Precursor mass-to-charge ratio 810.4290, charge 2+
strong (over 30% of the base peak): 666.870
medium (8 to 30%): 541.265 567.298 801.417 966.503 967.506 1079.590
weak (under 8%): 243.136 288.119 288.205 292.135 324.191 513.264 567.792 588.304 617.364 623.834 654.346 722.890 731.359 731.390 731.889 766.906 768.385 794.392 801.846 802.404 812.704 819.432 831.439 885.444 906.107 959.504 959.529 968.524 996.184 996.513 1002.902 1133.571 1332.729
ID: SAEPGVLFW[Oxidation]DTIIR
Posterior probability: 90%
PTMs: oxidation on W9; Precursor error: +4.9 ppm; Share of listed intensity explained: 77%; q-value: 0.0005; Neutral mass: 1618.843 Da; Stretches of unproven order: P4-V6, D10-I12, I13-R14
Fragment matches:
b3	288.119
y2	288.205
a6	513.264
b6	541.265
y5	617.364
b7	654.346
y11(2+)	666.870
y12(2+)	731.390
y12(2+)+i	731.889
y13(2+)	766.906
b8	801.417
y6-NH3	802.404
y6	819.432
y7	966.503
y7+i	967.506
y8	1079.590
y11	1332.729

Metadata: Protein cleavage by trypsin. Analysis was carried out on timsTOF Pro.